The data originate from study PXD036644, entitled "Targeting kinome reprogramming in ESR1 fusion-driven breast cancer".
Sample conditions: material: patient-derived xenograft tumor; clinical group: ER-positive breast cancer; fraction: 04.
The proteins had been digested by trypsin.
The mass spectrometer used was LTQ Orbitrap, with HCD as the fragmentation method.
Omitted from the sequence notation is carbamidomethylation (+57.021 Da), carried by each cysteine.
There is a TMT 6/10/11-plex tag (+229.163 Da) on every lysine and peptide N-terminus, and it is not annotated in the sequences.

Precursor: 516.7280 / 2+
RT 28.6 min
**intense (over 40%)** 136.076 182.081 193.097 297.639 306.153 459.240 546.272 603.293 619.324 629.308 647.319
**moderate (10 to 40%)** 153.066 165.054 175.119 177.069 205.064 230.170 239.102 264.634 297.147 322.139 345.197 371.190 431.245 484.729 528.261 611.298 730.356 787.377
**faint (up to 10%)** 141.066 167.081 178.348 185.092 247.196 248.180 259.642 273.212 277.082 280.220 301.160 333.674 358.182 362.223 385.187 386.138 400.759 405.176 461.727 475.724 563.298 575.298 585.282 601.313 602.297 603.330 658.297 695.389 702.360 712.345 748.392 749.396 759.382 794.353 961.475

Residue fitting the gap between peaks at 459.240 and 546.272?
Observed 87.032, residue mass 87.032, matched to serine (S).

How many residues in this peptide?
7 residues in total.

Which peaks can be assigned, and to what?
imm. Y 136.076
internal-M[Oxidation]G-CO 177.069
y1 182.081
internal-M[Oxidation]G 205.064
intact tag 230.170
y2 239.102
y3-CH4SO 322.139
b1 345.197
y3 386.138
a2 431.245
b2 459.240
precursor-CH4SO 2+ 484.729
b3-H2O 528.261
b3 546.272
a4 619.324
b4-H2O 629.308
b4 647.319
b5-CH4SO 730.356
b6-CH4SO 787.377
b5 794.353

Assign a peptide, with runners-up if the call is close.
DNSTM[Oxidation]GY, 0.99

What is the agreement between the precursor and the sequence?
The theoretical value, m/z 516.7289, yields a relative error of -1.8 ppm.